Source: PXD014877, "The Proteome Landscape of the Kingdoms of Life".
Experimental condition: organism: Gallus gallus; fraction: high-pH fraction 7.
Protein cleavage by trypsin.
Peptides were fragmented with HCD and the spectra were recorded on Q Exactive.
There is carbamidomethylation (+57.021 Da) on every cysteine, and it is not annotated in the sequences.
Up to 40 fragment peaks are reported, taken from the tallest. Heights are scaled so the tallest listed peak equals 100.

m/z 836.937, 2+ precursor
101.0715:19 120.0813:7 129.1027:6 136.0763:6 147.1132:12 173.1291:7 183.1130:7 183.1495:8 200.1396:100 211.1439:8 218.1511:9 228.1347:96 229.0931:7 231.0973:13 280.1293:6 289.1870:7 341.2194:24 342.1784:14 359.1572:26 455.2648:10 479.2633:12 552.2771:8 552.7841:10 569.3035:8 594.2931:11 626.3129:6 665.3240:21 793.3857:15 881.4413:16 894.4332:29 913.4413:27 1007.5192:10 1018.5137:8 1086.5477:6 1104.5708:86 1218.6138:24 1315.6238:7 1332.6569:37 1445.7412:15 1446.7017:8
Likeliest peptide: NIINNPLTQADW[Trp->Kynurenin]AAK, fairly high, 90%
Chemical formula: C73H117N21O24; Theoretical neutral mass: 1671.8580 Da; Intensity explained: 82%; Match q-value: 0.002; Taxon: Gallus gallus
Fragment matches:
Imm-Q 101.0715
y1-H2O 129.1027
y1 147.1132
internal-PL-CO 183.1495
a2 200.1396
internal-PL 211.1439
y2 218.1511
b2 228.1347
internal-NN 229.0931
y3 289.1870
b3 341.2194
internal-INN 342.1784
b4 455.2648
y4 479.2633
b5-NH3 552.2771
y10(2+) 552.7841
b5 569.3035
y5 594.2931
internal-PLTQAD 626.3129
y6 665.3240
y7 793.3857
y8 894.4332
y9 1007.5192
y10 1104.5708
y11 1218.6138
y12-NH3 1315.6238
y12 1332.6569
y13 1445.7412